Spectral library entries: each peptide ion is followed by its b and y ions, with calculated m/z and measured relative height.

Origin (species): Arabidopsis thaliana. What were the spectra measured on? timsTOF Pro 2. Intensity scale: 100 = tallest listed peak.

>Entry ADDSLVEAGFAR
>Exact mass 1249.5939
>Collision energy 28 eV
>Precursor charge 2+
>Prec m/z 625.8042
302.098 (74%) <b3>
389.130 (66%) <b4>
450.246 (85%) <y4>
521.283 (87%) <y5>
601.283 (55%) <b6>
650.326 (46%) <y6>
730.325 (65%) <b7>
749.394 (100%) <y7>
862.478 (73%) <y8>
949.510 (28%) <y9>
1064.537 (56%) <y10>

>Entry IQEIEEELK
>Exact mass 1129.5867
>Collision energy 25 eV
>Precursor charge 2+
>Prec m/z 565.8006
242.150 (68%) <b2>
371.193 (56%) <b3>
389.239 (62%) <y3>
484.277 (47%) <b4>
518.282 (34%) <y4>
647.325 (28%) <y5>
760.409 (47%) <y6>
889.451 (100%) <y7>
984.488 (29%) <b8>
1017.510 (60%) <y8>

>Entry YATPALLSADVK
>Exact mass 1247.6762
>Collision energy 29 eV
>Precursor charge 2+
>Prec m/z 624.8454
519.277 (45%) <y5>
632.361 (63%) <y6>
816.483 (42%) <y8>
913.535 (100%) <y9>
1003.509 (41%) <b10>

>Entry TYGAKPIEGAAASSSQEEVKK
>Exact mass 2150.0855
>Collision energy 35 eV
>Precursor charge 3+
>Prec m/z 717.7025
275.208 (30%) <y2>
322.140 (63%) <b3>
374.276 (93%) <y3>
393.177 (28%) <b4>
494.759 (100%) <b10++>
503.319 (40%) <y4>
521.272 (50%) <b5>
546.780 (87%) <y10++>
565.796 (72%) <b12++>
582.299 (90%) <y11++>
617.817 (52%) <y12++>
618.325 (63%) <b6>
632.361 (52%) <y5>
646.328 (86%) <y13++>
710.849 (51%) <y14++>
731.409 (50%) <b7>
760.420 (38%) <y6>
815.918 (45%) <y16++>
847.452 (40%) <y7>
917.473 (58%) <b9>
934.484 (62%) <y8>
943.995 (44%) <y19++>
988.510 (31%) <b10>
1021.516 (27%) <y9>
1059.547 (15%) <b11>
1092.553 (61%) <y10>
1163.590 (41%) <y11>
1217.616 (23%) <b13>
1630.828 (28%) <y16>

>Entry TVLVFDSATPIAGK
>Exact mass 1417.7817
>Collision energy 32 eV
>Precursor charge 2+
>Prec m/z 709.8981
275.171 (82%) <y3>
314.207 (41%) <b3>
413.276 (40%) <b4>
485.308 (28%) <y5>
560.344 (41%) <b5>
657.393 (66%) <y7>
675.371 (55%) <b6>
744.425 (41%) <y8>
833.440 (100%) <b8>
859.452 (69%) <y9>
934.488 (22%) <b9>
1006.520 (36%) <y10>
1105.589 (37%) <y11>
1218.673 (46%) <y12>